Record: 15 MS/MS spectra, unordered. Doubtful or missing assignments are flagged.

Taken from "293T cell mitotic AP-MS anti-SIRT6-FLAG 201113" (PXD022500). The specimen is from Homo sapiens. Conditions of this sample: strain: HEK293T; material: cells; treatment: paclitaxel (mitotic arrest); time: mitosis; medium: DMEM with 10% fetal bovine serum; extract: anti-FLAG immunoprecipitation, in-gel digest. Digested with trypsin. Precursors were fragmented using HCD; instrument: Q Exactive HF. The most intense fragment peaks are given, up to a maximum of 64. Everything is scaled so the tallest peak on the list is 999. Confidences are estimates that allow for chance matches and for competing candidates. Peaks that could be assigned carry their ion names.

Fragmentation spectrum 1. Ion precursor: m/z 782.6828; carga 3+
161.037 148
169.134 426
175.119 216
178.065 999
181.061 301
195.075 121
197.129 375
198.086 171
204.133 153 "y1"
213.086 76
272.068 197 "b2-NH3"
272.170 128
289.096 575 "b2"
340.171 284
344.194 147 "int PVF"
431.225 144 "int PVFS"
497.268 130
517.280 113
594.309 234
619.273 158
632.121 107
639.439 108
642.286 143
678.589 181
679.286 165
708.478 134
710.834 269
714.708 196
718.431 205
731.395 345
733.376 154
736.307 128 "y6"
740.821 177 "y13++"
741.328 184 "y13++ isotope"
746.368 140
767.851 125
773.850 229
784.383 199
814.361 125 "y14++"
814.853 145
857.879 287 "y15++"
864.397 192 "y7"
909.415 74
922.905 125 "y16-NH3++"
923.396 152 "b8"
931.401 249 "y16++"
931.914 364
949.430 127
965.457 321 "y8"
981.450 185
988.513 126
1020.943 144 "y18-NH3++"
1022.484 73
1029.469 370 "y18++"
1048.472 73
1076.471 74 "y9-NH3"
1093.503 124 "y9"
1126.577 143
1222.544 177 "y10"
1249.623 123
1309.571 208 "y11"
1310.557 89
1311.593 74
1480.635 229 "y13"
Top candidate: C(cam)QPVFSFGNSEQTKDENSSK(cam) (doubtful, 35%); alternatively C(cam)QPVFSFGNSEQTK(cam)DENSSK (doubtful, 20%); alternatively C(cam)QPVFSFGNSEQTKD(cam)ENSSK (doubtful, 10%); alternatively C(cam)QPVFSFGNSEQTKDE(cam)NSSK (doubtful, 10%); alternatively something else (doubtful, 25%)

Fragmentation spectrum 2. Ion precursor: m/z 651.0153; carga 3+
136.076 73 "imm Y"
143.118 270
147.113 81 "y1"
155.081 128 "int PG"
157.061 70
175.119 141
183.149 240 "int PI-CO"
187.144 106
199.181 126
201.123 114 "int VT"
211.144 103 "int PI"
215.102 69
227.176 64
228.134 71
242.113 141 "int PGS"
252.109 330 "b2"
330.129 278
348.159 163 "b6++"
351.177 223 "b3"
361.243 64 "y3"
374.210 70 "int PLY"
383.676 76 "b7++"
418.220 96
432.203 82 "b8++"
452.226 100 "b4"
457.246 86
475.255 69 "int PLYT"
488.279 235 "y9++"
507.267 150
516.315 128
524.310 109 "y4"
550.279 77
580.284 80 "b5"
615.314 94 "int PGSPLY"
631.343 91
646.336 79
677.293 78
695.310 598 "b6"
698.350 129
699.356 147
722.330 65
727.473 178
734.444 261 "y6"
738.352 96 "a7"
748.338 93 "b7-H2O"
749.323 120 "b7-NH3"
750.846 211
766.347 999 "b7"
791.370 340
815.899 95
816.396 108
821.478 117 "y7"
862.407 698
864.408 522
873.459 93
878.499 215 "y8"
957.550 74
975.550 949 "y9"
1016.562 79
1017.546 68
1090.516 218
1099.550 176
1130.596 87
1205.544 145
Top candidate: (cam)-GHVTQDAPIPGSPLYTIK (tentative, 50%); alternatively GH(cam)VTQDAPIPGSPLYTIK (doubtful, 25%); alternatively something else (doubtful, 25%)

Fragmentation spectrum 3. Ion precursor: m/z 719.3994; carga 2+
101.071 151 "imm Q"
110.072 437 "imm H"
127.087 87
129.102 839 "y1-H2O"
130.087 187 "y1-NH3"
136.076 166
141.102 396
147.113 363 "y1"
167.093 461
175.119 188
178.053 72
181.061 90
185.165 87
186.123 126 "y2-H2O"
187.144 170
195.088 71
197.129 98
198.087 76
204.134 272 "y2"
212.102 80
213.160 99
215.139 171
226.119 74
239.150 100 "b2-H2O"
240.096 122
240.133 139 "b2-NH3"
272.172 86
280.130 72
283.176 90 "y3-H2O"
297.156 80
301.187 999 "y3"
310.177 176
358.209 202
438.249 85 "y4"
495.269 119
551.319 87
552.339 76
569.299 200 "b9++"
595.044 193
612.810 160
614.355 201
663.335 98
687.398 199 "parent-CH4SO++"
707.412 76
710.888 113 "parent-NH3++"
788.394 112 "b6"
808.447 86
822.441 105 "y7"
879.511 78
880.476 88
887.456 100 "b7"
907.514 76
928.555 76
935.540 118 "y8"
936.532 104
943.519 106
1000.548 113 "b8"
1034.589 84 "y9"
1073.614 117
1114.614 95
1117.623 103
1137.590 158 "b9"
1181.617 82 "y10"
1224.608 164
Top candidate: KQM(ox)VID(cam)VLHPGK (tentative, 60%); alternatively KQM(ox)VIDVLH(cam)PGK (doubtful, 10%); alternatively something else (doubtful, 30%)

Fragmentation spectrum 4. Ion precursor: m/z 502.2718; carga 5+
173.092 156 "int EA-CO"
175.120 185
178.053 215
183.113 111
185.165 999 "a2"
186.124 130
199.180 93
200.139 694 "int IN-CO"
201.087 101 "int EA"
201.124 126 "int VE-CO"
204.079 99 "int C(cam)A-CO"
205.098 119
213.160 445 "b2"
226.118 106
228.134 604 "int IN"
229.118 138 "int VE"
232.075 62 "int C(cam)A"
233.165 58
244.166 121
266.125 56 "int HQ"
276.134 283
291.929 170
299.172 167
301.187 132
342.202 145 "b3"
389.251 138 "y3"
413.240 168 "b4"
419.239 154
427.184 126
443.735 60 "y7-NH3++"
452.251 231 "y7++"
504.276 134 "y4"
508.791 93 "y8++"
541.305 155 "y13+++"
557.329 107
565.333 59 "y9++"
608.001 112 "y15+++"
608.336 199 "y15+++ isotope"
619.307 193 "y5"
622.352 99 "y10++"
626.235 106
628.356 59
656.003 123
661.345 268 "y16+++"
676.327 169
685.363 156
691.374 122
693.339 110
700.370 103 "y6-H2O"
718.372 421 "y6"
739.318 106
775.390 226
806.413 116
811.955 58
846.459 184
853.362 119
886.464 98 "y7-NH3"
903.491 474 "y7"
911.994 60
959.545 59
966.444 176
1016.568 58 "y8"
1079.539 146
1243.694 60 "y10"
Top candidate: LVEALC(cam)AEHQINLIK(cam)VDDNKK (leaning, 65%); alternatively LVEALC(cam)AEHQINLIKVD(cam)DNKK (doubtful, 5%); alternatively something else (doubtful, 30%)

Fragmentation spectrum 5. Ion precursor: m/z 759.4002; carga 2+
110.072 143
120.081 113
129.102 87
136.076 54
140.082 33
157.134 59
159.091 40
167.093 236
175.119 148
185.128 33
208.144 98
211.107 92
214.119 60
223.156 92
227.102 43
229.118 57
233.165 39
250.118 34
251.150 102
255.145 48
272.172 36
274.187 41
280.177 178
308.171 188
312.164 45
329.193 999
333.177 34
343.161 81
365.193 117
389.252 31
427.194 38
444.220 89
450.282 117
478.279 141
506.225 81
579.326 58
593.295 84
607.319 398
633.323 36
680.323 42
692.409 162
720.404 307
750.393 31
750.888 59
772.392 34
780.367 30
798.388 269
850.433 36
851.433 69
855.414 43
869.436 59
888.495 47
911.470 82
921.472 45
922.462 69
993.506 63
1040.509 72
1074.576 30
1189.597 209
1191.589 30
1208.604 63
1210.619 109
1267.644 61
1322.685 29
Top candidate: no reliable match

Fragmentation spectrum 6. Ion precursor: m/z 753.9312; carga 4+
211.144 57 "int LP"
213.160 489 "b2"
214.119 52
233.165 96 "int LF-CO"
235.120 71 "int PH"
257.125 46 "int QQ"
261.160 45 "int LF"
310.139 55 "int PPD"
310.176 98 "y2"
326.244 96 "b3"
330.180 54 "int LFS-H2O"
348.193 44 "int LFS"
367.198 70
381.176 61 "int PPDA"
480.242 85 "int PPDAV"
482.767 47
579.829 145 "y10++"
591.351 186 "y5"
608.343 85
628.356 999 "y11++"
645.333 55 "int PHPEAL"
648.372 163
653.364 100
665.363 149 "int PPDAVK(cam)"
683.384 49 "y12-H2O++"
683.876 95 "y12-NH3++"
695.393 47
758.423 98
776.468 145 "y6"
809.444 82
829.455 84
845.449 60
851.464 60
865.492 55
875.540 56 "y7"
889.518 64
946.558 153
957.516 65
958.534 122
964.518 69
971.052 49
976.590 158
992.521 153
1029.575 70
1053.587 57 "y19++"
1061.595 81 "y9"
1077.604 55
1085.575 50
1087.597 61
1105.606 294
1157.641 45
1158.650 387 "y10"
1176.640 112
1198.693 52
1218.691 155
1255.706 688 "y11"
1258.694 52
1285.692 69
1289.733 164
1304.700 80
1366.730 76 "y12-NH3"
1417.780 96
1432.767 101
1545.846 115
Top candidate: VLLFSLPHPEALLAQQPPDAVK(cam)PAIYK (doubtful, 35%); alternatively something else (leaning, 65%)

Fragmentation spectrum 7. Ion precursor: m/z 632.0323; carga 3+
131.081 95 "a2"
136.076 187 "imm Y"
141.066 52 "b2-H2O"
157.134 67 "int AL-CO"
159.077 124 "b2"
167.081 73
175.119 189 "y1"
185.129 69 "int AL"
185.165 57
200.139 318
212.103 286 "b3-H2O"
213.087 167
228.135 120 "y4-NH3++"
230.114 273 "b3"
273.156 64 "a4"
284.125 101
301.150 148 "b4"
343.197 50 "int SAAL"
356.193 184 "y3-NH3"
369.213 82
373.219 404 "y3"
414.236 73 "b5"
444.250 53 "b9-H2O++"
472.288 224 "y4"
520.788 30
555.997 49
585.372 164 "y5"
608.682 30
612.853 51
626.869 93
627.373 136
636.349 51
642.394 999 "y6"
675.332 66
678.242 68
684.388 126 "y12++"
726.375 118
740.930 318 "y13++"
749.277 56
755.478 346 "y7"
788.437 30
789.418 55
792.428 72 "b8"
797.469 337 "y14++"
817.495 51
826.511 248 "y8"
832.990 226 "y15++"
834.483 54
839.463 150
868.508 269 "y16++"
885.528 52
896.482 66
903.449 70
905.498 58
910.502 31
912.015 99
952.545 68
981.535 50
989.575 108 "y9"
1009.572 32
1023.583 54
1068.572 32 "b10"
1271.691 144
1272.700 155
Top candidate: ASAALLDKLYALGLVPTR + a sodium ion in place of a proton (+21.982 Da) (site open) (fairly confident, 90%)
Protein: U3 small nucleolar ribonucleoprotein protein IMP3 (IMP3, Q9NV31)

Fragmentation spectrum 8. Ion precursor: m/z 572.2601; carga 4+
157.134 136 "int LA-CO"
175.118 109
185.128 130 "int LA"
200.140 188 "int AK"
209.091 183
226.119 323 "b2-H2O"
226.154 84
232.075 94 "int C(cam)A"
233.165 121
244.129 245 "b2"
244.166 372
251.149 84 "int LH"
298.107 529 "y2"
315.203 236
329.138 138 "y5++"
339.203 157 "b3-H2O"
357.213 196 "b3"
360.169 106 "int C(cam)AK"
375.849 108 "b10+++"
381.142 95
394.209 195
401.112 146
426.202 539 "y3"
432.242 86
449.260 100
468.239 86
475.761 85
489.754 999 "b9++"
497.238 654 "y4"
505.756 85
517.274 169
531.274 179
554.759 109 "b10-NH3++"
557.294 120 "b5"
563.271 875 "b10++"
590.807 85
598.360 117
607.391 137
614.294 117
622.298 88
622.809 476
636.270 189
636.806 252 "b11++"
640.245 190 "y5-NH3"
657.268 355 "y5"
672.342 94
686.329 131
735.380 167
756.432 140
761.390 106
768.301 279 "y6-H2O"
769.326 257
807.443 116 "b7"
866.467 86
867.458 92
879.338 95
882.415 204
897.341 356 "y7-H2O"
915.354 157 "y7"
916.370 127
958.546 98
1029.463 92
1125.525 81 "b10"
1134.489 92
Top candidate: DKLAELHGNM(ox)FVEEC(cam)AKC(triox)K (leaning, 80%); alternatively something else (doubtful, 20%)

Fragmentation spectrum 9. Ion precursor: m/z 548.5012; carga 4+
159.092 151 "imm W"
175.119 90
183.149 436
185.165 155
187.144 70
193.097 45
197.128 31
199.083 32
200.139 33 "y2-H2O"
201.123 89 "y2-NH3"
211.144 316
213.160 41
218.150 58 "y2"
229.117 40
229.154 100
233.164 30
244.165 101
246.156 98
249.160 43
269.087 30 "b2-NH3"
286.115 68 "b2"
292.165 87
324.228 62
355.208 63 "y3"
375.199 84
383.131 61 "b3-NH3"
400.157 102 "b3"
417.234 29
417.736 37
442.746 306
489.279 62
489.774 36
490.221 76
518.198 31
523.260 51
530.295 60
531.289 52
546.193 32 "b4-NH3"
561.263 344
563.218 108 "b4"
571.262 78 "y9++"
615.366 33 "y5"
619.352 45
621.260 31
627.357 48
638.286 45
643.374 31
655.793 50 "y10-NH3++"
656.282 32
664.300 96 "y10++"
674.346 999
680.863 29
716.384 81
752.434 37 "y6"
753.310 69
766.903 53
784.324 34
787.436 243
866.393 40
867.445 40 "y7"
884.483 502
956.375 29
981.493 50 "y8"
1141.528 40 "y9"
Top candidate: (cam)-NNNYSTIWC(cam)NDHFIHAK (leaning, 65%); alternatively something else (doubtful, 35%)

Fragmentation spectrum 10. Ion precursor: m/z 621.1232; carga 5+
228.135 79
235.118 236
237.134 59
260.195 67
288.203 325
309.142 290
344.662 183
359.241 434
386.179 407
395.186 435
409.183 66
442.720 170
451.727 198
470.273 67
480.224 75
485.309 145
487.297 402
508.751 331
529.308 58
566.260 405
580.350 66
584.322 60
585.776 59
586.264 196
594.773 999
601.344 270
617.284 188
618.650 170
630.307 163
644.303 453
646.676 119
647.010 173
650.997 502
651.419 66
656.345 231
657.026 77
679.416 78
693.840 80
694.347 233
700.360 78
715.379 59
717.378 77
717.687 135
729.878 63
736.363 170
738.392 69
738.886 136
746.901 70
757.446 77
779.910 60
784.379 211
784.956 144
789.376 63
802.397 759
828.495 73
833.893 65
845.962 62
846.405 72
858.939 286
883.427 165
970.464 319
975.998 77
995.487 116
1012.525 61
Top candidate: unknown

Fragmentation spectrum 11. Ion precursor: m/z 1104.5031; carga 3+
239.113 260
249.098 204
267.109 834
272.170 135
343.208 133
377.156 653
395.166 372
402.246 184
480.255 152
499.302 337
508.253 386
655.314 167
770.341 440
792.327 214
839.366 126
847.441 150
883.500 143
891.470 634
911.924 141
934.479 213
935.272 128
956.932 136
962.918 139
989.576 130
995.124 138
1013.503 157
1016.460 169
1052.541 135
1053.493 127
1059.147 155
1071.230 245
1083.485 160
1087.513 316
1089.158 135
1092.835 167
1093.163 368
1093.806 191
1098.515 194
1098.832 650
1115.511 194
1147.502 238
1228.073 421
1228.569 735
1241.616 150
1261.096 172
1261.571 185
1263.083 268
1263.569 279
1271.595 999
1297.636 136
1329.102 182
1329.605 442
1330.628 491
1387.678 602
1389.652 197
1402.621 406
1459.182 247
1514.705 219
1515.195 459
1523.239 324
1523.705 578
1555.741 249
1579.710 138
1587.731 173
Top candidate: none found

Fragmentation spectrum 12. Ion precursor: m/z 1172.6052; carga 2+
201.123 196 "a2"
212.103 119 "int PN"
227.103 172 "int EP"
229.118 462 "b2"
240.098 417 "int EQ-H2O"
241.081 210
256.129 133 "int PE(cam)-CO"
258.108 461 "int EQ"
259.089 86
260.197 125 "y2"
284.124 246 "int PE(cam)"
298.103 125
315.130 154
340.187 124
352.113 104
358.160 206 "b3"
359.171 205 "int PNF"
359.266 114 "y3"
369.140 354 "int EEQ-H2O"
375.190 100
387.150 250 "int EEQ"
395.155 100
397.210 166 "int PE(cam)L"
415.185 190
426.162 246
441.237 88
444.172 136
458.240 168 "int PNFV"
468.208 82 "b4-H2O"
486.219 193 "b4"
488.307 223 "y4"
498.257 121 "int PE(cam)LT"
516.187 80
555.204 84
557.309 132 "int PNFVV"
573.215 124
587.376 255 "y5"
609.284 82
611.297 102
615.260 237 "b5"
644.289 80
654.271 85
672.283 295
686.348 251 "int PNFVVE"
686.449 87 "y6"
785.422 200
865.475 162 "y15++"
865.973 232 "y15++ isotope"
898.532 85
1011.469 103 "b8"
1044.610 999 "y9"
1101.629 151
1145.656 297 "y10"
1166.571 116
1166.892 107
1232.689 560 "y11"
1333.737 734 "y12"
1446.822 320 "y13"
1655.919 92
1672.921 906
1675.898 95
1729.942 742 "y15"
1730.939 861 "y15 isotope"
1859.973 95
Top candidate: VEEQEPE(cam)LTSTPNFVVEVIK (tentative, 40%); alternatively VEEQE(cam)PELTSTPNFVVEVIK (doubtful, 35%); alternatively something else (doubtful, 25%)

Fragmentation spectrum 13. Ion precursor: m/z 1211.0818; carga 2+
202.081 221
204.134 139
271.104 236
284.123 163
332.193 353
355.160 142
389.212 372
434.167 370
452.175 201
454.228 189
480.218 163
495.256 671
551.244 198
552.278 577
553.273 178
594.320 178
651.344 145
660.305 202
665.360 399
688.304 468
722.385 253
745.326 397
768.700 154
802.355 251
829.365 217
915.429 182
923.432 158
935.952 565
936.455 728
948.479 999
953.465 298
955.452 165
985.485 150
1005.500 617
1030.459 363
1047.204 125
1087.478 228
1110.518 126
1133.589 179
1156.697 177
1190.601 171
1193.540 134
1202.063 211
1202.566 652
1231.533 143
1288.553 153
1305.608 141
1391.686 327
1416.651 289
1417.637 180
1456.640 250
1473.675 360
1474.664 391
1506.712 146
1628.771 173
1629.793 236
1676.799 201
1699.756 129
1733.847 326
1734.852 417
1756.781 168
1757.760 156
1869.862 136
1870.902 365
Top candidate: unassigned

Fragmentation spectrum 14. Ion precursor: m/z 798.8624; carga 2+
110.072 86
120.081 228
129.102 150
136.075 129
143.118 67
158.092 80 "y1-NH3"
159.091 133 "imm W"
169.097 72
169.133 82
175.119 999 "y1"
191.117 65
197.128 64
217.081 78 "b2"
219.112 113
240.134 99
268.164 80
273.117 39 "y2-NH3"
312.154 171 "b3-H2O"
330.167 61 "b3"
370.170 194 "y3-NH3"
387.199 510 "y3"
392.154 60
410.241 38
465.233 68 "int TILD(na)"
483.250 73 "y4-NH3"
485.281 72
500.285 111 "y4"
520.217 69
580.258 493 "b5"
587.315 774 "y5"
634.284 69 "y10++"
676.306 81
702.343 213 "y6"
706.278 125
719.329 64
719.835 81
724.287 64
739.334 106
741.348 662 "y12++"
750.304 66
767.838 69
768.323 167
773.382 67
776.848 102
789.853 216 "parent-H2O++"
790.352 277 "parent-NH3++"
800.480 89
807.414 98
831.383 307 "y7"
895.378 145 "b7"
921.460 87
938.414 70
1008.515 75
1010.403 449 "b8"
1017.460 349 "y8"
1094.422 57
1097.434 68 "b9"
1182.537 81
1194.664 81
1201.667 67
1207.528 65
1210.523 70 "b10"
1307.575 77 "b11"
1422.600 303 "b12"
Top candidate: DTILDWEDSLPDR with a sodium ion in place of a proton (+21.982 Da); the site is not settled (fairly confident, 90%)
Protein: NAD-dependent protein deacylase sirtuin-6 (SIRT6, Q8N6T7)

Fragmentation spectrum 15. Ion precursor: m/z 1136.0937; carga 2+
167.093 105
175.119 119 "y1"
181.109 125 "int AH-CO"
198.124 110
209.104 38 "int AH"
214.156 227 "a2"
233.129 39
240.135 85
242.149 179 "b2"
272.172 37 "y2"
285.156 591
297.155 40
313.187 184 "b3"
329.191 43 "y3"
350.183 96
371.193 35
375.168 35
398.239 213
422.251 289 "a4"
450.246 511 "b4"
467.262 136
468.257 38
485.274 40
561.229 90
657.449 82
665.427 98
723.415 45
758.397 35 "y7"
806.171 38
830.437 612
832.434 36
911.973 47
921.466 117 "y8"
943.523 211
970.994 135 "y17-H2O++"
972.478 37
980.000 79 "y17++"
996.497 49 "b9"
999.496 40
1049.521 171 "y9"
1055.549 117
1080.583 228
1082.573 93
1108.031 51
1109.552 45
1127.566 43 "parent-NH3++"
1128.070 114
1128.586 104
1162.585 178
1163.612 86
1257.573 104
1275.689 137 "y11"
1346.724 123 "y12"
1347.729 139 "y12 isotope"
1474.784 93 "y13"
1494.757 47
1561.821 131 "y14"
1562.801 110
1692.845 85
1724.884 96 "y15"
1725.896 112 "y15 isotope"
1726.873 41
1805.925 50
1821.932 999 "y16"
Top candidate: (cam)-AIAHPYSQALIQYVC(cam)GLGPR (leaning, 75%); alternatively something else (doubtful, 25%)